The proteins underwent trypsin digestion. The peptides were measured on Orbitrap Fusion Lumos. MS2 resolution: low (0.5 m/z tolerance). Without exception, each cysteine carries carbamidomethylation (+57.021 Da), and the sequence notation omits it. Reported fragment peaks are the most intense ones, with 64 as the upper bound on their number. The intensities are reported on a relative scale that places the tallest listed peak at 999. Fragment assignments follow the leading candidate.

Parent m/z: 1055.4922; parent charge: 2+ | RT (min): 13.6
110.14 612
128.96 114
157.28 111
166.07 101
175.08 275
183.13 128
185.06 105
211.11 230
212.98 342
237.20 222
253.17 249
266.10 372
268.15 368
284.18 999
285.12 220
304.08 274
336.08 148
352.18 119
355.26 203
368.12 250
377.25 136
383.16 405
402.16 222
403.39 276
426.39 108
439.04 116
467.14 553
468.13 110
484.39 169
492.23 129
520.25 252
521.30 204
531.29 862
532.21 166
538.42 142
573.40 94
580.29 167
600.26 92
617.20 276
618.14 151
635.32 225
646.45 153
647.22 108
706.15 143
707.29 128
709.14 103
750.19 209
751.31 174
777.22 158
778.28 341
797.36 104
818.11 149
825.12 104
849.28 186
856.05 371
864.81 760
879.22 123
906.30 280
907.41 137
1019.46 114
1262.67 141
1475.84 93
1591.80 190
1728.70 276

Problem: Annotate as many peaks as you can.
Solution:
m/z 175.08: y1 +R
m/z 402.16: y3 +LN
m/z 531.29: y4 +E
m/z 646.45: y5 +D
m/z 777.22: y6 +M
m/z 906.30: y7 +E
m/z 1019.46: y8 +L
m/z 1475.84: y12
m/z 864.81: y14(2+) +HD
m/z 212.98: b2 +DP
m/z 284.18: b3 +A
m/z 383.16: b4 +V
m/z 520.25: b5 +H
m/z 635.32: b6 +D
m/z 750.19: b7 +D
m/z 849.28: b8 +V
m/z 266.10: b3-H2O
m/z 617.20: b6-H2O
m/z 185.06: a2
m/z 355.26: a4
m/z 492.23: a5
m/z 110.14: immonium H
m/z 532.21: y4 isotope
m/z 907.41: y7 isotope

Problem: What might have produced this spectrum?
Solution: DPAVHDDVLELEMDELNR
Estimated confidence: confident, 99%

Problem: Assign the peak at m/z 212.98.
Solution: The annotation at m/z 212.98 is b2, which stands for the first 2 residues (DP), charge 1+.